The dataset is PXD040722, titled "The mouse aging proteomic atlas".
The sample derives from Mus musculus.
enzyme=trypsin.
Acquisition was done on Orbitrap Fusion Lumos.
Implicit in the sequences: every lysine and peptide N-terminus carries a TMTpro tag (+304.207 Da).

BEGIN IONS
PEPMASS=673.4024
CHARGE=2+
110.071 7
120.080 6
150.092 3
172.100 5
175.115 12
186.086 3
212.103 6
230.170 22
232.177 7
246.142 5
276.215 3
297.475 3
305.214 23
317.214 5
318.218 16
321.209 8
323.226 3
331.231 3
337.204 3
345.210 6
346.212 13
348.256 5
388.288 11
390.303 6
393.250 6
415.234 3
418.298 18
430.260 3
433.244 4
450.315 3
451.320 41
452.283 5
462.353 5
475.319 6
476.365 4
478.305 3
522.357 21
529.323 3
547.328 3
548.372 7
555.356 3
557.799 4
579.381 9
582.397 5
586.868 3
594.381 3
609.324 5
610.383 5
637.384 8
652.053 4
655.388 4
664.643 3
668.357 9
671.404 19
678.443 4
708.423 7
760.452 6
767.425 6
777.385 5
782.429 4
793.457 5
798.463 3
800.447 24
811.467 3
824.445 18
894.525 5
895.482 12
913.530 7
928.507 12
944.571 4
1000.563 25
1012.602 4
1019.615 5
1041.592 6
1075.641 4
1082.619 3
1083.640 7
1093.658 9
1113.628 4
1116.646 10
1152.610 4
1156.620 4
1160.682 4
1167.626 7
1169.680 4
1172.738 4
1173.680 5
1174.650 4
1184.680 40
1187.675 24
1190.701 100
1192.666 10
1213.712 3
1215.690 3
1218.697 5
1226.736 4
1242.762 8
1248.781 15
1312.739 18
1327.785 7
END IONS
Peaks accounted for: {"y1": 451.320, "whole tag": 305.214, "y2": 522.357, "b5": 824.445, "b1": 418.298, "y6": 928.507, "b6": 895.482, "y3": 637.384, "y4": 708.423, "b2": 475.319, "a1": 390.303, "a3": 610.383}
Best hit: LGYAN[Deamidated]AK
Confidence: fairly high, 95%
Elemental formula: C49[13C]14H102N10[15N]4O17
Calculated monoisotopic mass: 1344.7898 Da
Precursor mass error: +0.3 ppm
Explained intensity: 20%